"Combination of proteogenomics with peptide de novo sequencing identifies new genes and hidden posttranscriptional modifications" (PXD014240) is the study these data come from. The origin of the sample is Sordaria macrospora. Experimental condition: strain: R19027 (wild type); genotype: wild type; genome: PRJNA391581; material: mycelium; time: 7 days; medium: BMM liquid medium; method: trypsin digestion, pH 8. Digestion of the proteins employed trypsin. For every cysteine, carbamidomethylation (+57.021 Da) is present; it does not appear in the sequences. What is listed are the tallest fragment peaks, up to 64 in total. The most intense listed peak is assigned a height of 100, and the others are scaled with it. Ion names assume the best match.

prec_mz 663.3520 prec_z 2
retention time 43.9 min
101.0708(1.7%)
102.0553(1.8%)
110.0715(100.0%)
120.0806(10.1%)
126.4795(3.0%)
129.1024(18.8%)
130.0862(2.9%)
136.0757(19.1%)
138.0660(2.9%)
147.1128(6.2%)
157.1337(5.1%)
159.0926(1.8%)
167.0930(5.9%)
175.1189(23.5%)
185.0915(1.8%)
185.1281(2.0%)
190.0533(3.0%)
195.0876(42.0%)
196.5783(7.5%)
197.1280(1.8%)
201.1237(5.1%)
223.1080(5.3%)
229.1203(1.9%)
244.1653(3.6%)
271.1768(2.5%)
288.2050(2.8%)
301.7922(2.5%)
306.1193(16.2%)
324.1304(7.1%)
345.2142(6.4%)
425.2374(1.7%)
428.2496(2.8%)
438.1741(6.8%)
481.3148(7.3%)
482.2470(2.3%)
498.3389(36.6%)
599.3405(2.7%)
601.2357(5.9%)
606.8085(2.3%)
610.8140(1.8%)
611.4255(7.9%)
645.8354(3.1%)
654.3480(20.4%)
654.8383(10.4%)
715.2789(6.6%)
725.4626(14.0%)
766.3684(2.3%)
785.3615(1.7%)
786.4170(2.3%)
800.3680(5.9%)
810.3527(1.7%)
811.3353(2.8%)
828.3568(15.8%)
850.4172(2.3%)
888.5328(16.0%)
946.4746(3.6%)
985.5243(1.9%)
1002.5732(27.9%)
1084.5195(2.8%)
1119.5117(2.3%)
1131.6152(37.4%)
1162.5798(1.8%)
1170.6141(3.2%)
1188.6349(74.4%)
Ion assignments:
y1 +R: 175.1189
y2 +L: 288.2050
y4 +PL: 498.3389
y5 +I: 611.4255
y6 +N: 725.4626
y7 +Y: 888.5328
y8 +N: 1002.5732
y9 +E: 1131.6152
y10 +G: 1188.6349
b2 +HG: 195.0876
b3 +E: 324.1304
b4 +N: 438.1741
b5 +Y: 601.2357
b6 +N: 715.2789
b7 +I: 828.3568
y2-NH3: 271.1768
y4-NH3: 481.3148
y10-H2O: 1170.6141
b3-H2O: 306.1193
b7-H2O: 810.3527
b7-NH3: 811.3353
a2: 167.0930
a7: 800.3680
precursor-H2O^2: 654.3480
precursor-NH3^2: 654.8383
E immonium: 102.0553
H immonium: 110.0715
Y immonium: 136.0757
Best match: HGENYNIPLLR (99%)
Chemical formula: C59H92N18O17 | Monoisotopic mass: 1324.6888 Da | Mass error: +0.5 ppm | Explained intensity: 80% | Bond coverage: 9 of 10 | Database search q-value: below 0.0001 | Source protein: Leukotriene A-4 hydrolase homolog (SMACR_09169, A0A8S9A0X3) | Taxon: Sordaria macrospora | Order not shown by the fragments: P8-L9